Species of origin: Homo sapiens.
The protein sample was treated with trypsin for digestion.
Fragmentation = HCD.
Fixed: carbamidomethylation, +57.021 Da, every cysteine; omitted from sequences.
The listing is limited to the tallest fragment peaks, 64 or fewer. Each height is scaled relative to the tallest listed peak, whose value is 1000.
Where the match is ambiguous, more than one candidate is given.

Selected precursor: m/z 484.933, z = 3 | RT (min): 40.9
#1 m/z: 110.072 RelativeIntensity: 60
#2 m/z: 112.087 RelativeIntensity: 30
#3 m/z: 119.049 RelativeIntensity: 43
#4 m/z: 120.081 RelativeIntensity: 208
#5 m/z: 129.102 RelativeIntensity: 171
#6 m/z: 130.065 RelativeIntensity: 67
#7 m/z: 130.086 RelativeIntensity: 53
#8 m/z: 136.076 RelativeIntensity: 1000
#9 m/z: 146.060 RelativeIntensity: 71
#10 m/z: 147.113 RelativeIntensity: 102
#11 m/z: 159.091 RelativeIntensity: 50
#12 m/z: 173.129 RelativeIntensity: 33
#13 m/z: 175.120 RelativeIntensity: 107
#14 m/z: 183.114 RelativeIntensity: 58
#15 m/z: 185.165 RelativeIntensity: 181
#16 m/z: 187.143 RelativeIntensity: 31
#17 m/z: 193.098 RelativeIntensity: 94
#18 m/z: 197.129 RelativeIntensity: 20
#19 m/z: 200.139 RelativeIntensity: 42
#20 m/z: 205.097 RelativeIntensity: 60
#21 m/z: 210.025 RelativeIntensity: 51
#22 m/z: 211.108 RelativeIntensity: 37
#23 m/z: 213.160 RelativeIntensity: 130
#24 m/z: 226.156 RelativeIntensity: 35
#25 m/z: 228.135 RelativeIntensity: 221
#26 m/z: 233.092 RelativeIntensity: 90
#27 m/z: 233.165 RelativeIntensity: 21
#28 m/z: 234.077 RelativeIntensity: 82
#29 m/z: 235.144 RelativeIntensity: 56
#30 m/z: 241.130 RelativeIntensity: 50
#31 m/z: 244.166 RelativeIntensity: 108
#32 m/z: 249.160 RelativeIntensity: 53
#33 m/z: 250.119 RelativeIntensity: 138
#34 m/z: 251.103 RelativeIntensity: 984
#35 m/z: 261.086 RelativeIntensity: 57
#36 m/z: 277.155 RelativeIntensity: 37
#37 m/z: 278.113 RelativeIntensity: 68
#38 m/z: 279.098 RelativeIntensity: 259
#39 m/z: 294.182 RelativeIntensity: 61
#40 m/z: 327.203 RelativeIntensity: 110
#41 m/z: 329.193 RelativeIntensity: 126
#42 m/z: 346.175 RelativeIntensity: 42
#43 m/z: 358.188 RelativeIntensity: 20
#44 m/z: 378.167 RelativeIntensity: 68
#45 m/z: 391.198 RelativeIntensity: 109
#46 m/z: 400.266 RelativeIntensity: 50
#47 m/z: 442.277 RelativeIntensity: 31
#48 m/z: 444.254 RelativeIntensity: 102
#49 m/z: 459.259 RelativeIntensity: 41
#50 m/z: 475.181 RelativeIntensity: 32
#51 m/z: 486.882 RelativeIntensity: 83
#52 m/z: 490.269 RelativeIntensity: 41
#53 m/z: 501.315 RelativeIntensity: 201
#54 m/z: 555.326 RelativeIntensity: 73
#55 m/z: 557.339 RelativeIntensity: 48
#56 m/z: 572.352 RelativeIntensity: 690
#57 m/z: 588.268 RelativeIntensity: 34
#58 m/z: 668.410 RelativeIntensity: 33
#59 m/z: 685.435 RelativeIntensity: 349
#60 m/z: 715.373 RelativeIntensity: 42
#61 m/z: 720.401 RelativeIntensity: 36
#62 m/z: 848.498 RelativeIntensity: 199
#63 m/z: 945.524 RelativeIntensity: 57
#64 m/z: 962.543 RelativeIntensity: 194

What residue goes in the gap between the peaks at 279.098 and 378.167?
That is a gap of 99.069, so it matches valine (V) (residue mass 99.068).

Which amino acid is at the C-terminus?
The residue is lysine (K).

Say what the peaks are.
136.076 (imm Y) | 251.103 (a2) | 572.352 (y5) | 685.435 (y6) | 279.098 (b2) | 228.135 (internal LN) | 501.315 (y4) | 848.498 (y7) | 962.543 (y8) | 185.165 (internal VL-CO) | 129.102 (y1-H2O) | 250.119 (internal NY-CO) | 213.160 (internal VL) | 329.193 (internal ATR) | 327.203 (internal VLN) | 391.198 (internal LNY) | 244.166 (y2) | 147.113 (y1) | 555.326 (y5-NH3) | 278.113 (internal NY) | 378.167 (b3) | 945.524 (y8-NH3) | 261.086 (b2-H2O) | 249.160 (internal YL-CO) | 130.086 (y1-NH3) | 400.266 (y3) | 200.139 (internal LN-CO) | 490.269 (internal YVLN) | 277.155 (internal YL) | 226.156 (y2-H2O) | 588.268 (b5-NH3) | 668.410 (y6-NH3) | 442.277 (internal LATR) | 112.087 (imm R-NH3)

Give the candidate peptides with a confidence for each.
#1 N[Deamidated]YVLNYLATRPK [99%]

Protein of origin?
Exportin-7 (XPO7, Q9UIA9), residues 88 to 99.

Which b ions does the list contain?
b2 and b3.

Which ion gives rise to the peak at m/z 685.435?
m/z 685.435 = y6; the last 6 residues (LATRPK), charge 1+.

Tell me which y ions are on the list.
y1, y2, y3, y4, y5, y6, y7 and y8.